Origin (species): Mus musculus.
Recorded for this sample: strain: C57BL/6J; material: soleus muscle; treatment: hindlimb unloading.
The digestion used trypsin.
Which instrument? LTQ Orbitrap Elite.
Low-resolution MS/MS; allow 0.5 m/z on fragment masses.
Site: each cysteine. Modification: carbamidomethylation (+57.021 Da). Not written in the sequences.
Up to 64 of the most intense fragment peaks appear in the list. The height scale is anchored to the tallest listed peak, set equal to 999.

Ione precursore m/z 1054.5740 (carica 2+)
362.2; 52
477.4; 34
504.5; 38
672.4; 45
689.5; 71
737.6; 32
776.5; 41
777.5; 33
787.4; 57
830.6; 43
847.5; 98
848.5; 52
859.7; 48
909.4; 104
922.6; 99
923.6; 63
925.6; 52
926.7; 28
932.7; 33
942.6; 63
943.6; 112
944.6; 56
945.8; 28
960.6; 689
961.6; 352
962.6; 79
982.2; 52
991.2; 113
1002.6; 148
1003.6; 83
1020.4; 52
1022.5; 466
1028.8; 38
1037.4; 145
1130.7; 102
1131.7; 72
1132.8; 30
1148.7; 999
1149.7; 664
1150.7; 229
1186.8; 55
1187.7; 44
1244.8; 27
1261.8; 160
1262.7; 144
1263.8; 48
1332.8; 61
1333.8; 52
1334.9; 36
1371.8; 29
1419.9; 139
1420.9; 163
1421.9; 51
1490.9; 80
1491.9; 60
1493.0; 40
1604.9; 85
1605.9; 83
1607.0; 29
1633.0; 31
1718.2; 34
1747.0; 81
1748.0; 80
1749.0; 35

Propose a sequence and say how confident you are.
YKVLNASAIPEGQFIDSKK (confidence 99%)

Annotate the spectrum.
y(4) 477.4
y(6) 737.6
y(8) 922.6
y(10) 1148.7
y(11) 1261.8
y(12) 1332.8
y(13) 1419.9
y(15) 1604.9
y(16)²⁺ 859.7
y(17)²⁺ 909.4
b(4) 504.5
b(6) 689.5
b(7) 776.5
b(8) 847.5
b(9) 960.6
b(11) 1186.8
b(13) 1371.8
b(16) 1747.0
y(10)-H2O 1130.7
y(11)-NH3 1244.8
b(6)-NH3 672.4
b(8)-NH3 830.6
b(9)-H2O 942.6
b(9)-NH3 943.6
a(9) 932.7
y(8) isotope 923.6
b(9)-NH3 isotope 944.6
b(9) isotope 961.6
y(10) isotope 1149.7
b(11) isotope 1187.7
y(11) isotope 1262.7
y(12) isotope 1333.8
y(15) isotope 1605.9
b(16) isotope 1748.0

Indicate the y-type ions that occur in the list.
y4, y6, y8, y10, y11, y12, y13, y15, y16 and y17.

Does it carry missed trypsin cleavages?
The peptide has 2, after K2 and K18.

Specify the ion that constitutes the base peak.
m/z 1148.7 is assigned as y(10), that is, the last 10 residues (PEGQFIDSKK), charge 1+.